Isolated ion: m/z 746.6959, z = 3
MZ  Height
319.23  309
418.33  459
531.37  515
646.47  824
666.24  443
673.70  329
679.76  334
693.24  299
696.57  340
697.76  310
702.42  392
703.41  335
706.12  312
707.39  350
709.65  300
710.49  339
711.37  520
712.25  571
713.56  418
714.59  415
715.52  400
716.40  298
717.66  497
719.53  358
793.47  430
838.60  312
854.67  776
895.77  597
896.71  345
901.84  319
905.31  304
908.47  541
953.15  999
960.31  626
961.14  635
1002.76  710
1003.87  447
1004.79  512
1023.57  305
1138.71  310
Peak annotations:
| m/z | ion |
|---|---|
| 953.15 | y16++ |
| 646.47 | y6+ |
| 854.67 | b14++ |
| 1002.76 | y17++ |
| 908.47 | y8+ |
| 531.37 | y5+ |
| 418.33 | y4+ |
| 666.24 | b11++ |
| 793.47 | y7+ |
| 838.60 | y14++ |
| 319.23 | y3+ |
Assignment: SFVNDITKFDYDFDLVSGR - 99%
Mass error: +0.8 ppm; Share of listed intensity explained: 35%; Bonds covered: 9 of 18; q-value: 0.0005; Precursor neutral mass: 2237.066 Da; Residues whose order the peaks leave open: S1-F2, N4-D5, I6-Y11, S17-R19

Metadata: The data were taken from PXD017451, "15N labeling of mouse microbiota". Recorded for this sample: organism: Mus musculus gut microbiota; material: stool; treatment: 15N-labelled diet; mixture: labelled sample plus unlabelled day 0 reference. The protease here was trypsin. The mass spectrometer used was LTQ Orbitrap Elite, with CID as the fragmentation method. Expect fragment mass errors of up to 0.5 m/z.